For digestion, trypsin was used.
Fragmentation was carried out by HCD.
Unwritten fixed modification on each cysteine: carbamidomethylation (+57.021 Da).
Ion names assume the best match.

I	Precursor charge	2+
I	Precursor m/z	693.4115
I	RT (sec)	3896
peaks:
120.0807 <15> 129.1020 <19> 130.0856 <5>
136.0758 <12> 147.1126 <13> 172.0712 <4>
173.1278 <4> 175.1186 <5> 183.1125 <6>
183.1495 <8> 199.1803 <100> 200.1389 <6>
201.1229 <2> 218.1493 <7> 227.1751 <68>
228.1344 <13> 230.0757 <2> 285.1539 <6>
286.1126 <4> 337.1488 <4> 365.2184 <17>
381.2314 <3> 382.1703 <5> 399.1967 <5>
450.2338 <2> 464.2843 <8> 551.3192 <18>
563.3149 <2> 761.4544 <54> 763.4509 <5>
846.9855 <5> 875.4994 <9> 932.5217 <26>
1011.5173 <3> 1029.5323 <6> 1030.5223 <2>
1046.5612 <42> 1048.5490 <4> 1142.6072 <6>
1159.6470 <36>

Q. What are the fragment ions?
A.
y1 +K 147.1126
y2 +A 218.1493
y3 +F 365.2184
y4 +V 464.2843
y5 +S 551.3192
y7 +PI 761.4544
y7^2 381.2314
y8 +N 875.4994
y9 +G 932.5217
y10 +N 1046.5612
y11 +I 1159.6470
b2 +LI 227.1751
y1-H2O 129.1020
y1-NH3 130.0856
y2-H2O 200.1389
y2-NH3 201.1229
y10-NH3 1029.5323
a2 199.1803
internal NG 172.0712
internal IN 228.1344
internal ING 285.1539
internal NGN 286.1126
internal INGN 399.1967
imm F 120.0807

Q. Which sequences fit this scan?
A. LIINGNPISVFAK
Confidence in the match: 0.99